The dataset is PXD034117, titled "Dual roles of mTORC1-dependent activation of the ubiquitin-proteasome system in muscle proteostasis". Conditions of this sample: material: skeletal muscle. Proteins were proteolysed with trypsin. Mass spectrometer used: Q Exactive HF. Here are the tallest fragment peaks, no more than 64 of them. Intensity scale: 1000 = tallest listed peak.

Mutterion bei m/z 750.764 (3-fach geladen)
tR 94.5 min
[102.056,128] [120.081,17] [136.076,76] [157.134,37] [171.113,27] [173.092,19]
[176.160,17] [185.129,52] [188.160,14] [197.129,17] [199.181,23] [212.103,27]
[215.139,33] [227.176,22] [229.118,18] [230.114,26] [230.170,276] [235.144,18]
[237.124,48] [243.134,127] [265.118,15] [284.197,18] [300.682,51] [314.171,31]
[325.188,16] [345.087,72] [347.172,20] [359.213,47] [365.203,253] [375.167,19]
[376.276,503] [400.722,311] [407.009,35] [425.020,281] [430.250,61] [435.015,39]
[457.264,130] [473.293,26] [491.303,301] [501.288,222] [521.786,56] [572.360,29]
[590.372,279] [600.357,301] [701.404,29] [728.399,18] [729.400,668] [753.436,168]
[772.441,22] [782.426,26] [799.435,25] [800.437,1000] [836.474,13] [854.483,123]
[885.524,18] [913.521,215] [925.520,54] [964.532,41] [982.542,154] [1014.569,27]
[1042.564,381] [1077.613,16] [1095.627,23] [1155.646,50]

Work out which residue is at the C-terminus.
Residue: lysine (K).

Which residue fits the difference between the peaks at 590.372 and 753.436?
A residue mass of 163.063, that of tyrosine (Y), matches the observed gap of 163.064.

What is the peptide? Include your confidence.
[+229.1629]-EAAVEALELLGATYVDK[+229.1629]
Chance of being right: 99%

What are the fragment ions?
102.056 = immonium E; 136.076 = immonium Y; 157.134 = int(AL-CO); 171.113 = int(AV); 173.092 = int(AT); 185.129 = int(AL); 199.181 = int(LL-CO); 212.103 = int(GAT-H2O); 215.139 = int(LE-CO); 227.176 = int(LL); 229.118 = int(VE); 230.114 = int(GAT); 230.170 = cleaved tag; 237.124 = int(TY-CO); 243.134 = int(LE); 265.118 = int(TY); 284.197 = int(LLG); 314.171 = int(EAL); 359.213 = b1; 376.276 = y1; 430.250 = b2; 473.293 = a3; 491.303 = y2; 501.288 = b3; 572.360 = y3-H2O; 590.372 = y3; 600.357 = b4; 701.404 = a5; 729.400 = b5; 753.436 = y4; 772.441 = a6; 782.426 = b6-H2O; 800.437 = b6; 836.474 = y5-H2O; 854.483 = y5; 885.524 = a7; 913.521 = b7; 925.520 = y6; 964.532 = y7-H2O; 982.542 = y7; 1014.569 = a8; 1042.564 = b8; 1077.613 = y8-H2O; 1095.627 = y8; 1155.646 = b9

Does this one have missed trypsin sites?
Missed cleavages: none.

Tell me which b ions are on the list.
b1, b2, b3, b4, b5, b6, b7, b8 and b9.